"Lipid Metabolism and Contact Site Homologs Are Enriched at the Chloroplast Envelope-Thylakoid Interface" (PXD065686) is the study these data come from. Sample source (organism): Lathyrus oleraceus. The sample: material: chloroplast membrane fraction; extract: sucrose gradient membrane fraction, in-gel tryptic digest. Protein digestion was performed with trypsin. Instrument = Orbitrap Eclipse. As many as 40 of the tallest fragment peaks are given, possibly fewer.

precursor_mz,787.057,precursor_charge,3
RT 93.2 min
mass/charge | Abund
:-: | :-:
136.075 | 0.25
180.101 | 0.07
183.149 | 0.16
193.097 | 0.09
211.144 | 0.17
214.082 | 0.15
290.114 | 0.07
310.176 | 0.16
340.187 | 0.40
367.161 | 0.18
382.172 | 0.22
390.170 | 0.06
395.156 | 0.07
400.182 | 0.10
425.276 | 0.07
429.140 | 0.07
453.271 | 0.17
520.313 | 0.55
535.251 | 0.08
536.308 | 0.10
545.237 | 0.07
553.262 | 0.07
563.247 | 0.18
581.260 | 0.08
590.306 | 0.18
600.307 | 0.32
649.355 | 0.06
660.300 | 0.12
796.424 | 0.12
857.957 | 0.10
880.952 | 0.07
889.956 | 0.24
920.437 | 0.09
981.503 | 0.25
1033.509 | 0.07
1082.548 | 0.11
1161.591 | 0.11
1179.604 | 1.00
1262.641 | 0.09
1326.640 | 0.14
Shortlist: {"SSGYSVPLEIM[Oxidation]PTGQFEPLYK": "secure, 99%"}
Modifications: oxidation on M11
Calculated monoisotopic mass: 2358.1454 Da
Bond coverage: 11 of 20
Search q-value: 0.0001
Protein match: Cytochrome P450 monooxygenase 37 (KIW84_044339, A0A9D5AVA3)
Location: 316-336
Protein's organism: Pisum sativum
Observed mass: 2358.149 Da
Labelled peaks: 1179.604 -> y(10)+; 520.313 -> y(4)+; 340.187 -> internal PLE; 600.307 -> internal PLEIM[Oxidation]; 981.503 -> y(8)+; 136.075 -> Y immonium; 889.956 -> y(15)++; 590.306 -> y(10)++; 563.247 -> b(6)-H2O+; 367.161 -> a(4)+; 453.271 -> internal PLEI; 211.144 -> internal PL; 310.176 -> y(2)+; 183.149 -> internal PL-CO; 214.082 -> b(3)-H2O+; 1326.640 -> y(11)+; 796.424 -> y(6)+; 660.300 -> b(7)-H2O+; 1082.548 -> y(9)+; 1161.591 -> y(10)-H2O+; 857.957 -> y(15)-CH4SO++; 1262.641 -> y(11)-CH4SO+; 920.437 -> b(9)+; 581.260 -> b(6)+; 553.262 -> a(6)+; 880.952 -> y(15)-H2O++; 395.156 -> b(4)+; 649.355 -> y(5)+; 390.170 -> internal EIM[Oxidation]